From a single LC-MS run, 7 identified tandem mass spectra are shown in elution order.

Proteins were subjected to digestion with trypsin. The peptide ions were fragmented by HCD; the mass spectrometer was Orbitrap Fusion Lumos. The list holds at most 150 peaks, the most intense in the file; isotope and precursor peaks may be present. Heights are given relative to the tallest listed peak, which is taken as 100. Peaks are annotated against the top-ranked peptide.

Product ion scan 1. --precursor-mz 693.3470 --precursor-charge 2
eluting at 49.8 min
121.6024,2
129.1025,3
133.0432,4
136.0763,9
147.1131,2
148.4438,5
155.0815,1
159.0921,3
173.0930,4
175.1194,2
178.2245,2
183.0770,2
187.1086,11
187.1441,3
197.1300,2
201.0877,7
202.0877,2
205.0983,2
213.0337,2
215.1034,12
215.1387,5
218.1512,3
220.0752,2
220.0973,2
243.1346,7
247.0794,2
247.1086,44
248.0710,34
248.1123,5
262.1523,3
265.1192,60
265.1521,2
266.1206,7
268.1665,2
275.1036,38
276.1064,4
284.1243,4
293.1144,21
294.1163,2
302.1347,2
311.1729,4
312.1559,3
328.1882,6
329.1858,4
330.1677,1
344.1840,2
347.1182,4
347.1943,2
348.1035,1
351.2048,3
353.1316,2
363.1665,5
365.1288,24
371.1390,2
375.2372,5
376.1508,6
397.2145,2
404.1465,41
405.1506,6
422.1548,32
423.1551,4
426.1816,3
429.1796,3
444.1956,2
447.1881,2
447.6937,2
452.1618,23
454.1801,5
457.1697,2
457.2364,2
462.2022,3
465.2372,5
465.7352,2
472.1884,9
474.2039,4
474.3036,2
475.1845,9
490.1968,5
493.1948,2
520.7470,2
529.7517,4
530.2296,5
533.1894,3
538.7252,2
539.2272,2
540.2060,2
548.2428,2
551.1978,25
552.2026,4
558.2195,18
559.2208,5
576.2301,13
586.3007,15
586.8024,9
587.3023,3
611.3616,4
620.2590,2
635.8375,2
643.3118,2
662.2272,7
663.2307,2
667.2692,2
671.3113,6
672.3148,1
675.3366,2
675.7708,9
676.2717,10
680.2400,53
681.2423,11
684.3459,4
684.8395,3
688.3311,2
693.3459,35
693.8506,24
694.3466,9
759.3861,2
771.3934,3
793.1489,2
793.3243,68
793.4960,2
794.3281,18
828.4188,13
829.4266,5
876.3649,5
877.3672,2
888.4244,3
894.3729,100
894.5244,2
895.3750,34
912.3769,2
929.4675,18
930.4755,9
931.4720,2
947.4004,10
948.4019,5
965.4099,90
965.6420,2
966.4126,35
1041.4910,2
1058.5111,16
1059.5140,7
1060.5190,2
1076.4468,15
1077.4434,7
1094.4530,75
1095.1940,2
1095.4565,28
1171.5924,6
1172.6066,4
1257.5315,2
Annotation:
| m/z | ion |
|---|---|
| 175.1194 | y1 +R |
| 262.1523 | y2 +S |
| 375.2372 | y3 +L |
| 474.3036 | y4 +V |
| 611.3616 | y5 +H |
| 771.3934 | y6 +C[Carbamidomethyl] |
| 828.4188 | y7 +G |
| 929.4675 | y8 +T |
| 465.2372 | y8²⁺ |
| 1058.5111 | y9 +E |
| 1171.5924 | y10 +L |
| 586.3007 | y10²⁺ |
| 635.8375 | y11²⁺ +V |
| 215.1034 | b2 +DV |
| 328.1882 | b3 +L |
| 457.2364 | b4 +E |
| 1041.4910 | y9-NH3 |
| 447.6937 | b8-H2O²⁺ |
| 187.1086 | a2 |
| 684.3459 | parent-H2O²⁺ |
| 693.3459 | parent²⁺ |
| 344.1840 | int. LET |
| 133.0432 | immonium C(cam) |
| 465.7352 | y8²⁺+i |
| 586.8024 | y10²⁺+i |
| 587.3023 | y10²⁺+2i |
| 693.8506 | parent²⁺+i |
| 694.3466 | parent²⁺+2i |
| 829.4266 | y7+i |
| 930.4755 | y8+i |
| 931.4720 | y8+2i |
| 1059.5140 | y9+i |
| 1060.5190 | y9+2i |
Plausible peptides:
1. DVLETGC[Carbamidomethyl]HVLSR	very strong

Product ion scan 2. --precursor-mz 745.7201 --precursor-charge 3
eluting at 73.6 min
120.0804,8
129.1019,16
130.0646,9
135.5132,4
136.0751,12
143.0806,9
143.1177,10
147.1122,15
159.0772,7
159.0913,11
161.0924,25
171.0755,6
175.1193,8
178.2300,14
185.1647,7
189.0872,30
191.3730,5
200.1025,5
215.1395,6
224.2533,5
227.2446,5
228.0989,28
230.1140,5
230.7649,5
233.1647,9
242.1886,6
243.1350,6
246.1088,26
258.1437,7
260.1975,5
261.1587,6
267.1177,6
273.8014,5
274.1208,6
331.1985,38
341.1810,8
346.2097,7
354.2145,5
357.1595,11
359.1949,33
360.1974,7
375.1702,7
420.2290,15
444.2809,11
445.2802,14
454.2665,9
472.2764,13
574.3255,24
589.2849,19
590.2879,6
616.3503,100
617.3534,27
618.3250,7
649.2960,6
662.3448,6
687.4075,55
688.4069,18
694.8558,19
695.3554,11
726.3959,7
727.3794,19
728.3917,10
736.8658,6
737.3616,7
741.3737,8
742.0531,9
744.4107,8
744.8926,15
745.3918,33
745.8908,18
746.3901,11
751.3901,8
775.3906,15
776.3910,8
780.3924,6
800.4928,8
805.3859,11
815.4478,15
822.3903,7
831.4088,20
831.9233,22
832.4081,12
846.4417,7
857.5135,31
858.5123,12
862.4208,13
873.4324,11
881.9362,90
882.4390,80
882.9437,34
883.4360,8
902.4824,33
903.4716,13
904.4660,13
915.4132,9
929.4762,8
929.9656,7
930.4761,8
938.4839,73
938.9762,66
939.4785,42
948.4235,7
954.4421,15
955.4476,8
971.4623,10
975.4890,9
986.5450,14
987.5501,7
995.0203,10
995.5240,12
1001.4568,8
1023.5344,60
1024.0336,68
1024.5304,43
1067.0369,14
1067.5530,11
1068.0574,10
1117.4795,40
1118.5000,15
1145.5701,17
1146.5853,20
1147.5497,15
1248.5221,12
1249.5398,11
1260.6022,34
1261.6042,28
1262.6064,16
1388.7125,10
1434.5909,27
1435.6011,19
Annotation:
| m/z | ion |
|---|---|
| 147.1122 | y1 +K |
| 260.1975 | y2 +I |
| 420.2290 | y3 +C[Carbamidomethyl] |
| 616.3503 | y5 +PV |
| 815.4478 | y7 +AQ |
| 902.4824 | y8 +S |
| 1145.5701 | y10 +GW |
| 1260.6022 | y11 +N[Deamidated] |
| 1388.7125 | y12 +K |
| 694.8558 | y12²⁺ |
| 751.3901 | y13²⁺ +L |
| 831.4088 | y14²⁺ +C[Carbamidomethyl] |
| 881.9362 | y15²⁺ +T |
| 938.4839 | y16²⁺ +I |
| 995.0203 | y17²⁺ +L |
| 1023.5344 | y18²⁺ +G |
| 1067.0369 | y19²⁺ +S |
| 189.0872 | b2 +TS |
| 246.1088 | b3 +G |
| 359.1949 | b4 +L |
| 472.2764 | b5 +I |
| 846.4417 | b8 +TC[Carbamidomethyl]L |
| 1146.5853 | b11 +KN[Deamidated]G |
| 129.1019 | y1-H2O |
| 242.1886 | y2-H2O |
| 727.3794 | y6-NH3 |
| 873.4324 | y15-NH3²⁺ |
| 929.4762 | y16-H2O²⁺ |
| 929.9656 | y16-NH3²⁺ |
| 171.0755 | b2-H2O |
| 228.0989 | b3-H2O |
| 341.1810 | b4-H2O |
| 454.2665 | b5-H2O |
| 736.8658 | b14-H2O²⁺ |
| 737.3616 | b14-NH3²⁺ |
| 161.0924 | a2 |
| 331.1985 | a4 |
| 444.2809 | a5 |
| 159.0772 | int. SA |
| 200.1025 | int. AQ |
| 215.1395 | int. IT |
| 258.1437 | int. SGL |
| 274.1208 | int. C[Carbamidomethyl]L |
| 357.1595 | int. PVC[Carbamidomethyl] |
| 375.1702 | int. ITC[Carbamidomethyl] |
| 159.0913 | immonium W |
| 360.1974 | b4+i |
| 617.3534 | y5+i |
| 695.3554 | y12²⁺+i |
| 882.4390 | y15²⁺+i |
| 882.9437 | y15²⁺+2i |
| 995.5240 | y17²⁺+i |
| 1024.0336 | y18²⁺+i |
| 1024.5304 | y18²⁺+2i |
| 1261.6042 | y11+i |
| 1262.6064 | y11+2i |
Plausible peptides:
1. TSGLITC[Carbamidomethyl]LKN[Deamidated]GWSAQPVC[Carbamidomethyl]IK isolated at M+1	strong

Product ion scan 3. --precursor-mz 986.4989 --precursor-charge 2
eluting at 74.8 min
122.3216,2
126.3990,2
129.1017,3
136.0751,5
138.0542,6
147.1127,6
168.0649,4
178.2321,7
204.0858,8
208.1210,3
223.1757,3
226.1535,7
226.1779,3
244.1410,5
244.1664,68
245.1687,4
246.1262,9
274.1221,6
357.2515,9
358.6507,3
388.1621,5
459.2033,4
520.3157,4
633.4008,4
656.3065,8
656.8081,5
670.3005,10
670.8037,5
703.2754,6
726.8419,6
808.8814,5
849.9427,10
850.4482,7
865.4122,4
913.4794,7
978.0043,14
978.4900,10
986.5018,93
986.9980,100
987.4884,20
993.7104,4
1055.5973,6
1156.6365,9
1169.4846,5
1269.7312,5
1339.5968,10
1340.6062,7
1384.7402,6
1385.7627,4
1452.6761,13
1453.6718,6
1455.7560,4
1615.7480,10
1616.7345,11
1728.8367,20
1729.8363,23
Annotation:
| m/z | ion |
|---|---|
| 147.1127 | y1 +K |
| 244.1664 | y2 +P |
| 357.2515 | y3 +I |
| 520.3157 | y4 +Y |
| 633.4008 | y5 +I |
| 1055.5973 | y9 |
| 1156.6365 | y10 +T |
| 1269.7312 | y11 +I |
| 1384.7402 | y12 +D |
| 849.9427 | y15²⁺ +NAE |
| 274.1221 | b2 +C[Carbamidomethyl]I |
| 388.1621 | b3 +N |
| 459.2033 | b4 +A |
| 703.2754 | b6 +ED |
| 1169.4846 | b10 |
| 1339.5968 | b12 +GI |
| 670.3005 | b12²⁺ |
| 1452.6761 | b13 +I |
| 726.8419 | b13²⁺ |
| 1615.7480 | b14 +Y |
| 1728.8367 | b15 +I |
| 129.1017 | y1-H2O |
| 226.1535 | y2-H2O |
| 246.1262 | a2 |
| 978.0043 | parent-NH3²⁺ |
| 986.5018 | parent²⁺ |
| 136.0751 | immonium Y |
| 245.1687 | y2+i |
| 670.8037 | b12²⁺+i |
| 850.4482 | y15²⁺+i |
| 986.9980 | parent²⁺+i |
| 1340.6062 | b12+i |
| 1453.6718 | b13+i |
| 1729.8363 | b15+i |
Plausible peptides:
1. C[Carbamidomethyl]INAEDITHN[Deamidated]GIIYIPK	strong

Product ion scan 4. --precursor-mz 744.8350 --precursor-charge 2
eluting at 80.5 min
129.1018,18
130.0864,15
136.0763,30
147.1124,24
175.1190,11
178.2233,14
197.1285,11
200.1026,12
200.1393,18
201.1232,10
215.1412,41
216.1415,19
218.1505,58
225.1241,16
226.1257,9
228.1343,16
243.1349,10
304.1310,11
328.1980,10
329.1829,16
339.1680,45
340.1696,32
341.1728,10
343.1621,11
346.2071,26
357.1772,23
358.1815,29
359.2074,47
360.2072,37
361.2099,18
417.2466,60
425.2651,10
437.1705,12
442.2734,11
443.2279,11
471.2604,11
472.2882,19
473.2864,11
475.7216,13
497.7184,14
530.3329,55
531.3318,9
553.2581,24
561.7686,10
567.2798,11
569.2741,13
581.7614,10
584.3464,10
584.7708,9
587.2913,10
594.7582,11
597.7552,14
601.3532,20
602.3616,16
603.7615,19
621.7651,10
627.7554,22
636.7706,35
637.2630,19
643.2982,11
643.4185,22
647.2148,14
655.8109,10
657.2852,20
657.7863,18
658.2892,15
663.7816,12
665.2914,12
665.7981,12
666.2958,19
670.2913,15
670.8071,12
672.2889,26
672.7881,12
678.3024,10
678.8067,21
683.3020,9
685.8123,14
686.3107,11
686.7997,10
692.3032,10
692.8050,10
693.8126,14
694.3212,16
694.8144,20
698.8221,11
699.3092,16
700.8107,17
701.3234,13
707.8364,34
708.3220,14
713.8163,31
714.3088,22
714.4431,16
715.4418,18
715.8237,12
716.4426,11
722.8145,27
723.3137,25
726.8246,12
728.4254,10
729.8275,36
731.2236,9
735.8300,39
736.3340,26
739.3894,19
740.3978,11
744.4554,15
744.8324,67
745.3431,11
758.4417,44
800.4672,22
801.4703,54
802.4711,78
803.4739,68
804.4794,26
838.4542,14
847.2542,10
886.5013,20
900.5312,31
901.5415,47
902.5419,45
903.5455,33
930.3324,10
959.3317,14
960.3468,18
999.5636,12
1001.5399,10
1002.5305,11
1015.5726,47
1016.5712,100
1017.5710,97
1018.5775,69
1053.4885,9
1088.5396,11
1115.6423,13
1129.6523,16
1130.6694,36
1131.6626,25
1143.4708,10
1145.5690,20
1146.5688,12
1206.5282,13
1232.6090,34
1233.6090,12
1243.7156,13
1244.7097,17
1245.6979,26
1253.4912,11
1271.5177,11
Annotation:
| m/z | ion |
|---|---|
| 147.1124 | y1 +K |
| 218.1505 | y2 +A |
| 346.2071 | y3 +Q |
| 417.2466 | y4 +A |
| 530.3329 | y5 +L |
| 643.4185 | y6 +L |
| 758.4417 | y7 +D |
| 886.5013 | y8 +Q |
| 665.7981 | y11²⁺ +YD[Cation:Fe]L |
| 731.2236 | b6 |
| 959.3317 | b8 +DL |
| 1143.4708 | b10 +LA |
| 1271.5177 | b11 +Q |
| 129.1018 | y1-H2O |
| 130.0864 | y1-NH3 |
| 200.1393 | y2-H2O |
| 201.1232 | y2-NH3 |
| 328.1980 | y3-H2O |
| 329.1829 | y3-NH3 |
| 657.2852 | y11-NH3²⁺ |
| 700.8107 | y12-NH3²⁺ |
| 304.1310 | b3-H2O |
| 1253.4912 | b11-H2O |
| 735.8300 | parent-H2O²⁺ |
| 744.8324 | parent²⁺ |
| 357.1772 | int. LQD |
| 136.0763 | immonium Y |
| 531.3318 | y5+i |
| 657.7863 | y11-NH3²⁺+i |
| 658.2892 | y11-NH3²⁺+2i |
| 666.2958 | y11²⁺+i |
| 736.3340 | parent-H2O²⁺+i |
Plausible peptides:
1. ASYDLQDLLAQAK with an iron(III) ion in place of three protons (+52.911 Da); the site is not settled	strong

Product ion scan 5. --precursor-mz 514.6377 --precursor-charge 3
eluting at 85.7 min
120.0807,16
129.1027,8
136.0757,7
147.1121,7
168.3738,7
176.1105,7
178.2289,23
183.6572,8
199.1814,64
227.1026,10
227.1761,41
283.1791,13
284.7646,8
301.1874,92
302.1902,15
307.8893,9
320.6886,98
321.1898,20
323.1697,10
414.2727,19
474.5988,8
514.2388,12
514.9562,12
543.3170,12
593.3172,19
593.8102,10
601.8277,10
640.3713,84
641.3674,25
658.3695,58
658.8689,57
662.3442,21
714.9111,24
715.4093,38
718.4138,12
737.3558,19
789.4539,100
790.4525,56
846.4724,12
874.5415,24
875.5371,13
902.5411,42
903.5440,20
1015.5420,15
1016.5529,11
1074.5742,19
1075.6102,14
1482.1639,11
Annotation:
| m/z | ion |
|---|---|
| 147.1121 | y1 +K |
| 301.1874 | y3 +PG |
| 414.2727 | y4 +I |
| 543.3170 | y5 +E |
| 640.3713 | y6 +P |
| 320.6886 | y6²⁺ |
| 1074.5742 | y10 |
| 601.8277 | y11²⁺ +Q |
| 658.3695 | y12²⁺ +L |
| 714.9111 | y13²⁺ +L |
| 227.1761 | b2 +LL |
| 718.4138 | b6 |
| 789.4539 | b7 +A |
| 902.5411 | b8 +L |
| 129.1027 | y1-H2O |
| 283.1791 | y3-H2O |
| 593.3172 | y11-NH3²⁺ |
| 199.1814 | a2 |
| 874.5415 | a8 |
| 227.1026 | int. PE |
| 302.1902 | y3+i |
| 321.1898 | y6²⁺+i |
| 658.8689 | y12²⁺+i |
| 715.4093 | y13²⁺+i |
| 790.4525 | b7+i |
| 875.5371 | a8+i |
| 903.5440 | b8+i |
Plausible peptides:
1. LLLQEVALPEIPGK + a sodium ion in place of a proton (+21.982 Da) (site open)	strong

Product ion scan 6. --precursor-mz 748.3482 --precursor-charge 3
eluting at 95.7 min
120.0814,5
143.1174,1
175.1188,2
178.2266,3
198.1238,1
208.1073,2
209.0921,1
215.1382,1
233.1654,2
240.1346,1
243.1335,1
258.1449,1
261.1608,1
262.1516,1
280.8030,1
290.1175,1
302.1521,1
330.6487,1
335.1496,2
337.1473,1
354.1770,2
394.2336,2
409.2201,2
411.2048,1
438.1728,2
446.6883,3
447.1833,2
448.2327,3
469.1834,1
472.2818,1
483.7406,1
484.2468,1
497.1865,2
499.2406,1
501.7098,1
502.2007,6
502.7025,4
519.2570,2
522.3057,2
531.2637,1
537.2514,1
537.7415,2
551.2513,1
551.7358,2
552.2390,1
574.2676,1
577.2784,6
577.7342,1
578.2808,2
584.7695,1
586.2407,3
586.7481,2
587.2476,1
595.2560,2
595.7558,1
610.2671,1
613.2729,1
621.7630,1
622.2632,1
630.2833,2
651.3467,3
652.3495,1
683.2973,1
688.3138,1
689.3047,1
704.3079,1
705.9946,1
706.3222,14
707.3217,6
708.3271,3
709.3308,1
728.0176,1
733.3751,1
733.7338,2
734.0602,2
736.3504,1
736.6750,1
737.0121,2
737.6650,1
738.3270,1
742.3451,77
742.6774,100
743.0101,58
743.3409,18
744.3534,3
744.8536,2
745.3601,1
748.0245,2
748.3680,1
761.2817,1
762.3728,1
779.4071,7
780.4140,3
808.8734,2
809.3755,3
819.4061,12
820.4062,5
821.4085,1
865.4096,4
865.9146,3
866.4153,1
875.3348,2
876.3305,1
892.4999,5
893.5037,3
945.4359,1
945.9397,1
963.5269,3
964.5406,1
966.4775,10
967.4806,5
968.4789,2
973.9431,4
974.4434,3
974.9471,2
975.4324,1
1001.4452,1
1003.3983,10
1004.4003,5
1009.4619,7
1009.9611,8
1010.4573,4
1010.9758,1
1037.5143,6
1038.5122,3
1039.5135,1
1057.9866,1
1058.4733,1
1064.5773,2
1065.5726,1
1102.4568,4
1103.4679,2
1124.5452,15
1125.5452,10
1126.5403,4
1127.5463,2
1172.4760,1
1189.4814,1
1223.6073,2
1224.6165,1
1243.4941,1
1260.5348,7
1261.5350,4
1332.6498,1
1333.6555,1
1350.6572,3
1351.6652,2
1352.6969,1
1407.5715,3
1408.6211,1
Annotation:
| m/z | ion |
|---|---|
| 175.1188 | y1 +R |
| 335.1496 | y2 +C[Carbamidomethyl] |
| 448.2327 | y3 +I |
| 577.2784 | y4 +E |
| 706.3222 | y5 +E |
| 819.4061 | y6 +L |
| 966.4775 | y7 +F |
| 483.7406 | y7²⁺ |
| 1037.5143 | y8 +A |
| 519.2570 | y8²⁺ |
| 1124.5452 | y9 +S |
| 1223.6073 | y10 +V |
| 808.8734 | y13²⁺ +E[Cation:Na]NQ |
| 865.4096 | y14²⁺ +L |
| 945.4359 | y15²⁺ +C[Carbamidomethyl] |
| 973.9431 | y16²⁺ +G |
| 1009.4619 | y17²⁺ +A |
| 1057.9866 | y18²⁺ +P |
| 354.1770 | b4 |
| 688.3138 | y5-H2O |
| 689.3047 | y5-NH3 |
| 208.1073 | b2-H2O |
| 209.0921 | b2-NH3 |
| 337.1473 | b4-NH3 |
| 497.1865 | b5-NH3 |
| 610.2671 | b6-NH3 |
| 761.2817 | b7-NH3 |
| 875.3348 | b8-NH3 |
| 1003.3983 | b9-NH3 |
| 1102.4568 | b10-NH3 |
| 1189.4814 | b11-NH3 |
| 1260.5348 | b12-NH3 |
| 198.1238 | a2 |
| 742.3451 | parent-H2O³⁺ |
| 215.1382 | int. LE-CO |
| 233.1654 | int. FL-CO |
| 240.1346 | int. VSA-H2O |
| 243.1335 | int. LE |
| 258.1449 | int. VSA |
| 261.1608 | int. FL |
| 120.0814 | immonium F |
| 484.2468 | y7²⁺+i |
| 578.2808 | y4+i |
| 707.3217 | y5+i |
| 708.3271 | y5+2i |
| 709.3308 | y5+3i |
| 742.6774 | parent-H2O³⁺+i |
| 743.0101 | parent-H2O³⁺+2i |
| 743.3409 | parent-H2O³⁺+3i |
| 809.3755 | y13²⁺+i |
| 820.4062 | y6+i |
| 821.4085 | y6+2i |
| 865.9146 | y14²⁺+i |
| 866.4153 | y14²⁺+2i |
| 876.3305 | b8-NH3+i |
| 945.9397 | y15²⁺+i |
| 967.4806 | y7+i |
| 968.4789 | y7+2i |
| 974.4434 | y16²⁺+i |
| 974.9471 | y16²⁺+2i |
| 1004.4003 | b9-NH3+i |
| 1009.9611 | y17²⁺+i |
| 1010.4573 | y17²⁺+2i |
| 1038.5122 | y8+i |
| 1039.5135 | y8+2i |
| 1103.4679 | b10-NH3+i |
| 1125.5452 | y9+i |
| 1126.5403 | y9+2i |
| 1127.5463 | y9+3i |
| 1224.6165 | y10+i |
| 1261.5350 | b12-NH3+i |
Plausible peptides:
1. QPAGC[Carbamidomethyl]LENQVSAFLEEIC[Carbamidomethyl]R plus a sodium ion in place of a proton (+21.982 Da), site not determined	strong

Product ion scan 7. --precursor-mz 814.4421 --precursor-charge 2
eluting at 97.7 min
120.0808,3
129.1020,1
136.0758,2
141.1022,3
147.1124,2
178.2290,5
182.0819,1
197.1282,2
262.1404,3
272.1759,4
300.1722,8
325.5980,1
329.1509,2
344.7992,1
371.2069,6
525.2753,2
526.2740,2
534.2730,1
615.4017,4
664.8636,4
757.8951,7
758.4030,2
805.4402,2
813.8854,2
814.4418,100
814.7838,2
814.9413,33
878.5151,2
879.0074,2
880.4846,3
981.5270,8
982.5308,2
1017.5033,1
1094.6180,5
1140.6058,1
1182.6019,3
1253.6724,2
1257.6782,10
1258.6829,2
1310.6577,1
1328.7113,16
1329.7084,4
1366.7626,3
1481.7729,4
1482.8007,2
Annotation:
| m/z | ion |
|---|---|
| 147.1124 | y1 +K |
| 262.1404 | y2 +D |
| 880.4846 | y7 |
| 981.5270 | y8 +T |
| 1094.6180 | y9 +L |
| 1257.6782 | y10 +Y |
| 1328.7113 | y11 +A |
| 664.8636 | y11²⁺ |
| 757.8951 | y12²⁺ +W |
| 300.1722 | b2 +LW |
| 371.2069 | b3 +A |
| 534.2730 | b4 +Y |
| 1253.6724 | b10 |
| 1366.7626 | b11 +L |
| 1481.7729 | b12 +D |
| 129.1020 | y1-H2O |
| 272.1759 | a2 |
| 805.4402 | parent-H2O²⁺ |
| 814.4418 | parent²⁺ |
| 136.0758 | immonium Y |
| 758.4030 | y12²⁺+i |
| 814.9413 | parent²⁺+i |
| 982.5308 | y8+i |
| 1258.6829 | y10+i |
| 1329.7084 | y11+i |
Plausible peptides:
1. LWAYLTIEQLLDK and a sodium ion in place of a proton (+21.982 Da), position not fixed by the fragments	strong